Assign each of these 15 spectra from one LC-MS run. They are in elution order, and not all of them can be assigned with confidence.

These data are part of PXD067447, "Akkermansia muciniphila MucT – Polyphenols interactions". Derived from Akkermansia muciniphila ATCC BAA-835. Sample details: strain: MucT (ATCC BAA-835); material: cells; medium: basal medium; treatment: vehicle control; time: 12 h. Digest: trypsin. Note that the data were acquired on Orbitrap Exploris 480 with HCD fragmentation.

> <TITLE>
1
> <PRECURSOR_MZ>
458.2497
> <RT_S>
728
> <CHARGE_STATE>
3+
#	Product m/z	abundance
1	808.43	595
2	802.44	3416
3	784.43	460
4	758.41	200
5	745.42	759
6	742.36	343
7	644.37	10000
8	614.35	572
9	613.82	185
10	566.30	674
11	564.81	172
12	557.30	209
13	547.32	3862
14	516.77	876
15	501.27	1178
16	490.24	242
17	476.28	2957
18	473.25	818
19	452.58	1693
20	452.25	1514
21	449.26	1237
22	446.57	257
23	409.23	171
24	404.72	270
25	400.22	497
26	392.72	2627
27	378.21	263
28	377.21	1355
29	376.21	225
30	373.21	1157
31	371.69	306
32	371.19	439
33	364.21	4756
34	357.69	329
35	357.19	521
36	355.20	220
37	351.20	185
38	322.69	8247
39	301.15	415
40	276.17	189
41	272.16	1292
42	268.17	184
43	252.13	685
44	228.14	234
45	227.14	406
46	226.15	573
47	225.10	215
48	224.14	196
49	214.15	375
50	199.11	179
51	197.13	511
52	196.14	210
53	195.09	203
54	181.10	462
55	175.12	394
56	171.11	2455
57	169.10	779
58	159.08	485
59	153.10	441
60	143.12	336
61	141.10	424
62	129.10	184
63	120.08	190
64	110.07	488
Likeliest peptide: QLVSHGHITVN[Ammonia-loss]GK
Estimated confidence: moderate
Precursor neutral mass: 1371.727 Da
Fragment assignments:
452.58 → prec-17^3
452.25 → prec-18^3
501.27 → y5
516.77 → y10^2
473.25 → y9^2
566.30 → y11^2
808.43 → y8
614.35 → y6
400.22 → y4
110.07 → imm H
371.19 → b7-18^2
301.15 → y3
214.15 → a2
742.36 → b7-17
371.69 → b7-17^2
404.72 → y8^2
376.21 → y7^2
557.30 → y11-18^2
224.14 → b2-18
613.82 → b12^2
129.10 → y1-18

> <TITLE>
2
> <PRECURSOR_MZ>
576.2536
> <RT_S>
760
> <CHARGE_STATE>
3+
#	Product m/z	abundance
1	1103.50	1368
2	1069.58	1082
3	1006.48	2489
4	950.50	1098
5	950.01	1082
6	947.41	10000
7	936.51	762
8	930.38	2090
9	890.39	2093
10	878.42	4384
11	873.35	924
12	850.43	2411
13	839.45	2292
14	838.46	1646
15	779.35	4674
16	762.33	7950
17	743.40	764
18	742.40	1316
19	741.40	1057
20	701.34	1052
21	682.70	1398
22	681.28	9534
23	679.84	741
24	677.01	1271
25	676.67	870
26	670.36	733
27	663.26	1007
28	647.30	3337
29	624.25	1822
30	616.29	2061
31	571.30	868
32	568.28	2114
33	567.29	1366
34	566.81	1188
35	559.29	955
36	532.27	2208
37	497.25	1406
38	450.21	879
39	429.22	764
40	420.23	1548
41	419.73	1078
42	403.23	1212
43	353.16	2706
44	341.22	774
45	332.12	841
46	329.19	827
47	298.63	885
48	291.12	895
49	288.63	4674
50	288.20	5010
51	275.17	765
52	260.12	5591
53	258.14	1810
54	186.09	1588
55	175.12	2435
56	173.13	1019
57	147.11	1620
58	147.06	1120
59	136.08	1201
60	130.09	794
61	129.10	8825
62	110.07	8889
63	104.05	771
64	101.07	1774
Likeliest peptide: HTNPC[Propionamide]GVGQDDEDLR
Estimated confidence: high
Precursor neutral mass: 1725.739 Da
Fragment assignments:
947.41 → y8
681.28 → b6
110.07 → imm H
762.33 → y6
288.20 → y2
647.30 → y5
353.16 → b3
175.12 → y1
532.27 → y4
890.39 → y7
930.38 → y8-17
624.25 → b5
101.07 → imm Q
186.09 → internal-GQ
1103.50 → y10
403.23 → y3
663.26 → b6-18
873.35 → y7-17
450.21 → b4

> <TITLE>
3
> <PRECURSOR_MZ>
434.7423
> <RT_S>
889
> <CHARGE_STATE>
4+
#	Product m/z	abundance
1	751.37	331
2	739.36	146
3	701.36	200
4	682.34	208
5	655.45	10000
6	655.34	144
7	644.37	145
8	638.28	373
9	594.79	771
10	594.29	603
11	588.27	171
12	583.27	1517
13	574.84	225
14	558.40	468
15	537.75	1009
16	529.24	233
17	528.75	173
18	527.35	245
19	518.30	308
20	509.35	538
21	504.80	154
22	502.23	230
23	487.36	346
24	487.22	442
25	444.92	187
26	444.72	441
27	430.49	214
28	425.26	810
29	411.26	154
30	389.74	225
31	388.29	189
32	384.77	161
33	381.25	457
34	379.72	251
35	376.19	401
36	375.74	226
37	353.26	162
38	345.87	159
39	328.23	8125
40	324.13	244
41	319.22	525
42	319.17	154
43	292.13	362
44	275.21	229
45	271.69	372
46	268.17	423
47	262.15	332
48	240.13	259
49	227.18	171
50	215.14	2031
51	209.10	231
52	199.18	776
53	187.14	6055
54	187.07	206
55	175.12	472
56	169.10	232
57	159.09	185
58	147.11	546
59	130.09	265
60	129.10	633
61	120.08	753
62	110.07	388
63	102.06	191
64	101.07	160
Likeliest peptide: RKTAIAHAWLTE[Dehydrated]GSGR
Estimated confidence: very low
Other candidates: RKTAIAHAWLT[Dehydrated]EGSGR - very low
The doubt is over which residue is modified.
Precursor neutral mass: 1734.940 Da
Fragment assignments under the best match:
425.26 → b8^2
175.12 → y1
487.22 → y5
376.19 → y4
110.07 → imm H
518.30 → b9^2
389.74 → b7^2
574.84 → b10^2
430.49 → prec-17^4
701.36 → y7
159.09 → imm W
588.27 → y6
345.87 → b9^3
319.17 → y3

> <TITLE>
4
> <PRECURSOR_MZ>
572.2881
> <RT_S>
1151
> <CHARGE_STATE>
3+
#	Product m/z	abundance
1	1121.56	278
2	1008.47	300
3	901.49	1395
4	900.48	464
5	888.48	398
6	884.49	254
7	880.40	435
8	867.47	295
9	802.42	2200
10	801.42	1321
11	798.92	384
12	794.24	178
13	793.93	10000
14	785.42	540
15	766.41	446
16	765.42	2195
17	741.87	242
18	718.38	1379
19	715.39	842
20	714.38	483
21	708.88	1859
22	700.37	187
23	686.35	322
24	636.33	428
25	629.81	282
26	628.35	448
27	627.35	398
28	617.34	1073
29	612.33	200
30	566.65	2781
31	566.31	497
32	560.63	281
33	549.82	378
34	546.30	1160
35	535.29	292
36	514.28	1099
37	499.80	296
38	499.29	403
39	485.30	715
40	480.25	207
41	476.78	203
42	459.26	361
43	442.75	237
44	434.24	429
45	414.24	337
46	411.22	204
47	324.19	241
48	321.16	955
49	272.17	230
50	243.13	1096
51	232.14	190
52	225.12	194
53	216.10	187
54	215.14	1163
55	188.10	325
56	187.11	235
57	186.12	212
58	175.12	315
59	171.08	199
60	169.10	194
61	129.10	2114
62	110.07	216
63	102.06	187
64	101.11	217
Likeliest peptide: NTQLHLQDETTIC[Propionamide]K
Estimated confidence: low
Precursor neutral mass: 1713.842 Da
Fragment assignments:
129.10 → y1-18
321.16 → y2
880.40 → y7
434.24 → y3
636.33 → y5
188.10 → a2
686.35 → y11^2
1008.47 → y8
535.29 → y4
629.81 → y10^2
1121.56 → y9
741.87 → y12-17^2
101.11 → imm K
110.07 → imm H
102.06 → imm E
216.10 → b2

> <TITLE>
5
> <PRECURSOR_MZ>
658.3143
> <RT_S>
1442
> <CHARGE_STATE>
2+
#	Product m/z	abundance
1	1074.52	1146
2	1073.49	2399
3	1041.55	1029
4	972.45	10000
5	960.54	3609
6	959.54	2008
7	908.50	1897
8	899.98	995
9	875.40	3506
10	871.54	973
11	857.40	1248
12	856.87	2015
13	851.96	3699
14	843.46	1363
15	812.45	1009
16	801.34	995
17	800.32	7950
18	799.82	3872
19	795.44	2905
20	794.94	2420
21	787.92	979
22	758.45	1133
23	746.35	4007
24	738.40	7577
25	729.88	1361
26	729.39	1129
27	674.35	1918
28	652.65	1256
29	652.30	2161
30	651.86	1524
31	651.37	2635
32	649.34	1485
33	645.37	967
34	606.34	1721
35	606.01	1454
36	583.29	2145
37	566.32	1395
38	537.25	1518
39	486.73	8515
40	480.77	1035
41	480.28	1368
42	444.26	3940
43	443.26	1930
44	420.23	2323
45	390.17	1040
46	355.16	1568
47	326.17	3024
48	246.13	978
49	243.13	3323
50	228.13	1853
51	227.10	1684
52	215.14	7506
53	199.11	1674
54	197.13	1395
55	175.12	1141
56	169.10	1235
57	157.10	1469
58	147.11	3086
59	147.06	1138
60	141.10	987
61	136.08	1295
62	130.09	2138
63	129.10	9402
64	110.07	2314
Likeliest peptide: EITPEYYC[Propionamide]VK
Estimated confidence: moderate
Precursor neutral mass: 1314.614 Da
Fragment assignments:
972.45 → y7
129.10 → y1-18
486.73 → y7^2
215.14 → a2
746.35 → y5
875.40 → y6
243.13 → b2
147.11 → y1
326.17 → b3-18
1073.49 → y8
420.23 → y3
583.29 → y4
130.09 → y1-17
537.25 → y8^2
136.08 → imm Y
390.17 → internal-PEY

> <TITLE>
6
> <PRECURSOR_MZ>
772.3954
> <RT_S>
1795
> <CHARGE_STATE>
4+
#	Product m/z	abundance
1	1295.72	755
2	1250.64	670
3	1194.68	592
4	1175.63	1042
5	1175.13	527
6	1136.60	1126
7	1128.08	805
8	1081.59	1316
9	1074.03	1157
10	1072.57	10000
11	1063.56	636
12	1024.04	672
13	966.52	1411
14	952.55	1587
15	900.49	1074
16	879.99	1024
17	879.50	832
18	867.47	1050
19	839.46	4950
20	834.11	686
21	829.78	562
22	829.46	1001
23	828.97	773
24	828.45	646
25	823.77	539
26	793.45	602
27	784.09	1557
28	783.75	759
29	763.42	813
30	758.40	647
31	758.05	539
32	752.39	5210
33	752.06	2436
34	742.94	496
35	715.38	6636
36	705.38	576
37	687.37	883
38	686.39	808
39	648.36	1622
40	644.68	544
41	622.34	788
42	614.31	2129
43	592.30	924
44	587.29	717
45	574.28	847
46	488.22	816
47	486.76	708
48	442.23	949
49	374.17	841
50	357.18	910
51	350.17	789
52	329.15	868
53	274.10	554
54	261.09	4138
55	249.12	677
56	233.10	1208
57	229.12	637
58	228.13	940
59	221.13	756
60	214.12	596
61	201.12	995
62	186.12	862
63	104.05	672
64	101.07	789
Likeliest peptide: MEINVDIQPDC[Propionamide]TATLKASIPAETTAARR
Estimated confidence: high
Precursor neutral mass: 3085.552 Da
Fragment assignments:
1072.57 → y20^2
715.38 → y20^3
261.09 → b2
966.52 → y18^2
233.10 → a2
1136.60 → y21^2
201.12 → internal-SI
442.23 → internal-INVD
228.13 → internal-IN
357.18 → internal-EIN
329.15 → internal-NVD
186.12 → internal-NV-28
374.17 → b3
879.50 → y17^2
488.22 → b4
686.39 → y13^2
1128.08 → y21-17^2
101.07 → imm Q
622.34 → y12^2
828.97 → y16^2
587.29 → b5
486.76 → y9^2
834.11 → y23^3
104.05 → imm M
1024.04 → y19^2
1250.64 → y23^2
229.12 → internal-DI
1063.56 → y20-18^2
793.45 → y15^2
214.12 → internal-NV
644.68 → y18^3
758.05 → y21^3
742.94 → y14^2

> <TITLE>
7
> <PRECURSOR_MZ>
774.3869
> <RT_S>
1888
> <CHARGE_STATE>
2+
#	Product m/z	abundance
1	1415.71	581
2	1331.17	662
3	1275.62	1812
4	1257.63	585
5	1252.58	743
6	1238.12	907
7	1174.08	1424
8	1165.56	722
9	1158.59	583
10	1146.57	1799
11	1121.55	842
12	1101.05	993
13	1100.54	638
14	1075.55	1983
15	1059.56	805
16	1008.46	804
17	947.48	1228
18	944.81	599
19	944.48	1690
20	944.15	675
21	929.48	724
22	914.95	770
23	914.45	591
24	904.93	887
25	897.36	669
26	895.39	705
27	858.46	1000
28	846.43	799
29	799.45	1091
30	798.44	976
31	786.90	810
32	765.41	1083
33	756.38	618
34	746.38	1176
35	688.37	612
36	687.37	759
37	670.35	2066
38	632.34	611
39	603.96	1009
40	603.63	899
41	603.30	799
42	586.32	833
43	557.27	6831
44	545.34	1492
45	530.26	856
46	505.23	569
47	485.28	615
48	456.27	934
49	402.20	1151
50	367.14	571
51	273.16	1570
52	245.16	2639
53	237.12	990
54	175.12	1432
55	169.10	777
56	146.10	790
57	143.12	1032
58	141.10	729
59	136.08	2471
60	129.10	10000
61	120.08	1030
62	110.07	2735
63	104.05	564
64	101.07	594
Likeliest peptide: [Delta:H(2)C(2)]-VFEAGATVDENTLR
Estimated confidence: moderate
Precursor neutral mass: 1546.759 Da
Fragment assignments:
245.16 → a2
1075.55 → y10
1275.62 → y12
1146.57 → y11
273.16 → b2
175.12 → y1
947.48 → y8
402.20 → b3
120.08 → imm F
530.26 → b5
846.43 → y7
485.28 → y4-18
632.34 → y5

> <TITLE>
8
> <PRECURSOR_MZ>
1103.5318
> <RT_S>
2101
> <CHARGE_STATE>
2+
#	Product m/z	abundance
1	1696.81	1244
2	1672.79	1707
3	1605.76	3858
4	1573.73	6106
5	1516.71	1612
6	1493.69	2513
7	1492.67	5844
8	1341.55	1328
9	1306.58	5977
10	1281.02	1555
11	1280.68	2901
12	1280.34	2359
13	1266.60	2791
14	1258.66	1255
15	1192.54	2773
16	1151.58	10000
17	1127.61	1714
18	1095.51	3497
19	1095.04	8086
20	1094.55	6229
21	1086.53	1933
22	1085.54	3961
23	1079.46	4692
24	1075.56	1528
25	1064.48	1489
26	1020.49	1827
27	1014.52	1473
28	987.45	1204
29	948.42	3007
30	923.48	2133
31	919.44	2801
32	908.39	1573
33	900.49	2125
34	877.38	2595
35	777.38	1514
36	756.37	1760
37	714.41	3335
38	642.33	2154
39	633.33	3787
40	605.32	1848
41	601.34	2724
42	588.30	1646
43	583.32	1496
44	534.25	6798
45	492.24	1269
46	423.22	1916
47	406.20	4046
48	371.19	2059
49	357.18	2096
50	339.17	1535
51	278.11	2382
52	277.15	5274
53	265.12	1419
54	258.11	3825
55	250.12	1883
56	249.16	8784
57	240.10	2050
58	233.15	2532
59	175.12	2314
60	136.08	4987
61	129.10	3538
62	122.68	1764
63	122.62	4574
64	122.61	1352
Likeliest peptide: YIEQVGSYDPMKEGVNYTI
Estimated confidence: high
Precursor neutral mass: 2205.049 Da
Fragment assignments:
1151.58 → y10
249.16 → a2
534.25 → b4
1573.73 → y14
277.15 → b2
136.08 → imm Y
406.20 → b3
633.33 → b5
1266.60 → y11
233.15 → y2
642.33 → internal-PMKEGV
923.48 → y8
371.19 → internal-IEQ
1672.79 → y15
1516.71 → y13
777.38 → b7
492.24 → y4-18
1696.81 → b15
987.45 → b17^2

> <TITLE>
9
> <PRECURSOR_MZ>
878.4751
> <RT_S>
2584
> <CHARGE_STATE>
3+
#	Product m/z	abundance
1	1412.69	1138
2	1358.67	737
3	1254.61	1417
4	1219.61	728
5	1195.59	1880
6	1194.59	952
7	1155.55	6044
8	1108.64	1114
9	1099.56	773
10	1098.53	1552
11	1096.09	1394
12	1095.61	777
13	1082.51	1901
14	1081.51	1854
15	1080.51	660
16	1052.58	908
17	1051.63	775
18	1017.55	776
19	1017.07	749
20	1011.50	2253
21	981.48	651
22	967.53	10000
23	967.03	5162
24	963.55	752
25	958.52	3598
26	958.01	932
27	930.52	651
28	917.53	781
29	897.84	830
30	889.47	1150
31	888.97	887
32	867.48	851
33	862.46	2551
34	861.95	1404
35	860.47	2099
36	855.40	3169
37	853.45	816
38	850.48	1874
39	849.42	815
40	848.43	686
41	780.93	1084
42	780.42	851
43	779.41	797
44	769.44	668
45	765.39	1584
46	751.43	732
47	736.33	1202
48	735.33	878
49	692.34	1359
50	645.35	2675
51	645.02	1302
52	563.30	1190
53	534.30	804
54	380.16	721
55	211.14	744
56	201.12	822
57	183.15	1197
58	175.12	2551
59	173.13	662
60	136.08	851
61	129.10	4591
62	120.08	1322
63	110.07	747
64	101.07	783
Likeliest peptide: TEKPIQLGLAGLGTVGSGVYETLC[Propionamide]R
Estimated confidence: moderate
Precursor neutral mass: 2632.403 Da
Fragment assignments:
1155.55 → y10
855.40 → y6
175.12 → y1
1011.50 → y8
1082.51 → y9-17 iso1
1081.51 → y9-17
1098.53 → y9
1254.61 → y11
692.34 → y5
563.30 → y4
1412.69 → y13
1108.64 → b11
136.08 → imm Y
101.07 → imm Q
1051.63 → b10
963.55 → b9-17
1080.51 → y9-18

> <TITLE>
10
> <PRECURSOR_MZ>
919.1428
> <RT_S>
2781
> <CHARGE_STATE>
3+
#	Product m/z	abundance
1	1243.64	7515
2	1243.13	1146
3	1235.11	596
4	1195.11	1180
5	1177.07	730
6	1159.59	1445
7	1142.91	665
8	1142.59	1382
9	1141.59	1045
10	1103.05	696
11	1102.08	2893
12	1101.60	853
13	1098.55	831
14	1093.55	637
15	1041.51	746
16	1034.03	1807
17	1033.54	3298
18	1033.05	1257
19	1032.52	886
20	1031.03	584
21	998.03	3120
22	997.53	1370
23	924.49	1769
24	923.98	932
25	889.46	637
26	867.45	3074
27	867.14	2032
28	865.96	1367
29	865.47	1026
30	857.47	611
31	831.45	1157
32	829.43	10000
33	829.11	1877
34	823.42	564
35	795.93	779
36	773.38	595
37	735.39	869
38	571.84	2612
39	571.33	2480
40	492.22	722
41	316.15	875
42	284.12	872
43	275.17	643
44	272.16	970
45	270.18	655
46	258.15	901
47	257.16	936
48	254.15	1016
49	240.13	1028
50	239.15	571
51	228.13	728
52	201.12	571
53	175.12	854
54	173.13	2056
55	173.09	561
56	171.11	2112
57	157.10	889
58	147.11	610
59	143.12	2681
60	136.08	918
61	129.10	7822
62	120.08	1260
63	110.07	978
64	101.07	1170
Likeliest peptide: GVLPADHAFWAGLYDQRGWVN[Deamidated]ILR
Estimated confidence: low
Other candidates: GVLPADHAFWAGLYDQ[Deamidated]RGWVNILR - very low
The doubt is over which residue is modified.
Precursor neutral mass: 2754.407 Da
Fragment assignments under the best match:
829.43 → y21^3
129.10 → a2
1243.64 → y21^2
1033.54 → y17^2
998.03 → y16^2
1102.08 → y18^2
143.12 → internal-GL-28
571.84 → y9^2
171.11 → internal-GL
924.49 → y15^2
1159.59 → y19^2
120.08 → imm F
1195.11 → y20^2
101.07 → imm Q
831.45 → y14^2
110.07 → imm H
136.08 → imm Y
157.10 → b2
175.12 → y1
795.93 → y13^2
270.18 → b3
1093.55 → y18-17^2
1235.11 → y21-17^2

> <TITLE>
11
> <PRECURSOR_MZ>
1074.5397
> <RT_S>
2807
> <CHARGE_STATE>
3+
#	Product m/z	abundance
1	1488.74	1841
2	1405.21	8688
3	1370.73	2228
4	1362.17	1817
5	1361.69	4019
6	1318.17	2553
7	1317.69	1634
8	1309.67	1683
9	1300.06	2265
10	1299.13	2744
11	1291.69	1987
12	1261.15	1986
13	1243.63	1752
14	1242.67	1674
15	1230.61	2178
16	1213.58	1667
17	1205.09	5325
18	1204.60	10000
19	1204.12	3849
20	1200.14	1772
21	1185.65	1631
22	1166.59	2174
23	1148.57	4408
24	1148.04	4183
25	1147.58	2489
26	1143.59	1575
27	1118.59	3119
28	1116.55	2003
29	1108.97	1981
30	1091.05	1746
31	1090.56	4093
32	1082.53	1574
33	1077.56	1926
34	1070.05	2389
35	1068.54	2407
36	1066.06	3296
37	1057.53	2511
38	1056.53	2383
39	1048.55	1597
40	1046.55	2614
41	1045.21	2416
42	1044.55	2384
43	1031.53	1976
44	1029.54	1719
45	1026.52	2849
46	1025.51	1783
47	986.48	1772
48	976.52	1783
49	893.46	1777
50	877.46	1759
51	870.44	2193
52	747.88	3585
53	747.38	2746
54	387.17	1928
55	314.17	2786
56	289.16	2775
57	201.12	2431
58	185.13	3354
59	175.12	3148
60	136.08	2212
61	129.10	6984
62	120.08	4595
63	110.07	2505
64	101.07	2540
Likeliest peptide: LAEVSSNIIDQCVAQ[Deamidated]GVPFGREYGGLLDNR
Estimated confidence: very low
Other candidates: LAEVSSNIIDQ[Deamidated]CVAQGVPFGREYGGLLDNR - very low; LAEVSSNIIDQCVAQGVPFGREYGGLLDN[Deamidated]R - very low
The doubt is over which residue is modified.
Precursor neutral mass: 3220.597 Da
Fragment assignments under the best match:
1204.60 → y22^2
1405.21 → y26^2
120.08 → imm F
1148.04 → y21^2
1361.69 → y25^2
747.88 → y13^2 iso1
185.13 → b2
175.12 → y1
1026.52 → y19^2
314.17 → b3
289.16 → y2
747.38 → y13^2
1318.17 → y24^2
101.07 → imm Q
1068.54 → prec-18^3
136.08 → imm Y
1230.61 → b23-18^2
1261.15 → y23^2
387.17 → y3-17
1025.51 → b10-17

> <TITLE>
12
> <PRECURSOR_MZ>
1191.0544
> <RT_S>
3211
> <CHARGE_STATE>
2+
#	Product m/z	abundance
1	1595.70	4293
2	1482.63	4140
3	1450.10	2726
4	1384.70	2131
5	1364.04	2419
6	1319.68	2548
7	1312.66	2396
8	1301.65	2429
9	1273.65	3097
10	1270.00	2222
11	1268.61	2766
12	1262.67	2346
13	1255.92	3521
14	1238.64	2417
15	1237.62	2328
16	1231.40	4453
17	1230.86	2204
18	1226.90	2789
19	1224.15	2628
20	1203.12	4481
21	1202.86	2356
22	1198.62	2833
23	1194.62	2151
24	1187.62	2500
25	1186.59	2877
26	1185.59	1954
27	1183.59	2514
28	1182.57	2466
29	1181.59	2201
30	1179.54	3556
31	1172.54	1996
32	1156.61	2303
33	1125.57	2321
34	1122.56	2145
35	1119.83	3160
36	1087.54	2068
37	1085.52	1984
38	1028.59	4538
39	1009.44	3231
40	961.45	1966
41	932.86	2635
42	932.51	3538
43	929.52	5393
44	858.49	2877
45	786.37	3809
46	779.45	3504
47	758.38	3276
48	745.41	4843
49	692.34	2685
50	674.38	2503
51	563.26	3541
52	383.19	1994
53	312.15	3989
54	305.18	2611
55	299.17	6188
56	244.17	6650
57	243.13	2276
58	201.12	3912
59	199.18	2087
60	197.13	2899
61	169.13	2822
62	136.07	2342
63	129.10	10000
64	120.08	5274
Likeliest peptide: AINMADGLIC[Propionamide]EGISDMLSKDDV
Estimated confidence: low
Precursor neutral mass: 2380.094 Da
Fragment assignments:
299.17 → b3
1595.70 → y14
1482.63 → y13
786.37 → b8
1179.54 → y11
563.26 → y5
1009.44 → y9

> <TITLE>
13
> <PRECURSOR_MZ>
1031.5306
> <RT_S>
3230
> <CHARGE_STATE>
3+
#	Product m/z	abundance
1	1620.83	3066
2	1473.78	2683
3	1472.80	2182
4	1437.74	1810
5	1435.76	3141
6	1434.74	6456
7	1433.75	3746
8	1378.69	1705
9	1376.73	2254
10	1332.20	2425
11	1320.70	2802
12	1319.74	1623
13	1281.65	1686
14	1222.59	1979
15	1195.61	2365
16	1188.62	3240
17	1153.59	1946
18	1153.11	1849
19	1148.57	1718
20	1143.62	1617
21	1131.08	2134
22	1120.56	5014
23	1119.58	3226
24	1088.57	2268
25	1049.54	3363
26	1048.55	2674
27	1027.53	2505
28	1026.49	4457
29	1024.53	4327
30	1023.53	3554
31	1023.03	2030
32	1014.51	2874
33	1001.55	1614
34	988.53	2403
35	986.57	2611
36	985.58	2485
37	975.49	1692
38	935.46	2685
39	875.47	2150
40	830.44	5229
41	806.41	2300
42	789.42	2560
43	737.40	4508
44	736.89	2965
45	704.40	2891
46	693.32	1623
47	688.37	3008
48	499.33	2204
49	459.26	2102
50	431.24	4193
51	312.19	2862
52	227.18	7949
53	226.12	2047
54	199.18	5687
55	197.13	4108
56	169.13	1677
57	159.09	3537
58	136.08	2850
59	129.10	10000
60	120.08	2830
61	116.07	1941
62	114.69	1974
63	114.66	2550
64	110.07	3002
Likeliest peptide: RVYATLPAIFGEDWPQ[Deamidated]KALELFDAGGAR
Estimated confidence: moderate
Precursor neutral mass: 3091.570 Da
Fragment assignments:
830.44 → y15^2
737.40 → y14^2
431.24 → y5
1433.75 → b13
1023.53 → b18^2 iso1
159.09 → imm W
1049.54 → y10 iso1
1119.58 → y11
704.40 → b6
1014.51 → b18-17^2
312.19 → internal-TLP
136.08 → imm Y
120.08 → b2-17^2
935.46 → y9
1473.78 → y14
1048.55 → y10
985.58 → b9
806.41 → y8
1376.73 → y13
1023.03 → b18^2
693.32 → y7

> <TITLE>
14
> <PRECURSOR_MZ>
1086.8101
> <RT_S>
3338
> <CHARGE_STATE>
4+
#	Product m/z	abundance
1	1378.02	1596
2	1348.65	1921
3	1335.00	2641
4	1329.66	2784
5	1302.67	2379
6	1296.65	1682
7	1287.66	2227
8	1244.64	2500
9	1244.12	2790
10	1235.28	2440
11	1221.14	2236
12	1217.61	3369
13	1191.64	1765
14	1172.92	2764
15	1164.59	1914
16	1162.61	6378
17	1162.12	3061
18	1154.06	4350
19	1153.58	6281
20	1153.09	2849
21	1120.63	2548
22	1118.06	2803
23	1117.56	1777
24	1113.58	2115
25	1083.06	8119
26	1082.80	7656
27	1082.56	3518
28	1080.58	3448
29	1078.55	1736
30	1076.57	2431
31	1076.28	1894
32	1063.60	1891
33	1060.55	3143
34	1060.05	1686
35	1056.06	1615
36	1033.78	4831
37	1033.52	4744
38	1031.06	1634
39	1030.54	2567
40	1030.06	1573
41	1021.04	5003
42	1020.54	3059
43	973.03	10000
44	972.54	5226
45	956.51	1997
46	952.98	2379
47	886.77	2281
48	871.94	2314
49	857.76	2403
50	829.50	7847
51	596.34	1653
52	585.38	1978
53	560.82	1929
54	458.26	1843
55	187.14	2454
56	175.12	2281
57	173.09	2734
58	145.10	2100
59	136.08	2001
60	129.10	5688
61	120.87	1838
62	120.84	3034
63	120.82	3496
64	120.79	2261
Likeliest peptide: TLKDAINEALRYWISHQADTLYC[Propionamide]FGTAAGPHPFPTLVR
Estimated confidence: very low
Precursor neutral mass: 4343.211 Da
Fragment assignments:
1083.06 → prec-17^4 iso2
829.50 → y7
1082.80 → prec-17^4 iso1
1153.58 → y21^2 iso1
1021.04 → b17^2 iso1
1082.56 → prec-17^4
1060.55 → y19^2 iso1
1020.54 → b17^2
1153.09 → y21^2
1118.06 → y20^2 iso1
1120.63 → y10
187.14 → a2
952.98 → y17^2
175.12 → y1
1113.58 → b19^2
136.08 → imm Y
956.51 → b9
585.38 → y5
560.82 → y10^2
1063.60 → y9
458.26 → b4
1117.56 → y20^2
1060.05 → y19^2
596.34 → y11^2
1056.06 → b18^2

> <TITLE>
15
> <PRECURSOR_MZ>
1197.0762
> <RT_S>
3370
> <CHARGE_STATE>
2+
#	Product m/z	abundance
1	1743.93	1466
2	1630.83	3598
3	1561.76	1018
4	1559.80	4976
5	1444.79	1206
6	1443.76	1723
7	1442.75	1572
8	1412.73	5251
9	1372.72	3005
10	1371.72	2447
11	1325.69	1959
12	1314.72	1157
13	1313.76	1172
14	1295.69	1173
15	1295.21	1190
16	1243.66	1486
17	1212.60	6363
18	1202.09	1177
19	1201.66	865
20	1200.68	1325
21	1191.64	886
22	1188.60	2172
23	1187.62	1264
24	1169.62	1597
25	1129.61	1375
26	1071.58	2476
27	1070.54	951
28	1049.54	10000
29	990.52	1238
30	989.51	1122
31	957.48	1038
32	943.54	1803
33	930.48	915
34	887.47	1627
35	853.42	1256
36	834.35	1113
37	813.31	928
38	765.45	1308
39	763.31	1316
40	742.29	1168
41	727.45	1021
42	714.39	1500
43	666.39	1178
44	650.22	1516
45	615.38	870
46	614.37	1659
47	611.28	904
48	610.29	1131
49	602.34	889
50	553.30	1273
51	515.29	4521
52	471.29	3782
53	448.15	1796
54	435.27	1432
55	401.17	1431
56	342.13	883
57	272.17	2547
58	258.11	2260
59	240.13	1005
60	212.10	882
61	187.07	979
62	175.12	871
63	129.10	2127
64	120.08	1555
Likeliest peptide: C[Propionamide]SGEMALAFSLYPVTMADLFR
Estimated confidence: moderate
Precursor neutral mass: 2392.138 Da
Fragment assignments:
1049.54 → y9
1212.60 → y10
1412.73 → y12
1559.80 → y13
1630.83 → y14
1325.69 → y11
448.15 → b4
120.08 → imm F
650.22 → b6
1743.93 → y15
435.27 → y3
763.31 → b7
853.42 → y7
834.35 → b8
175.12 → y1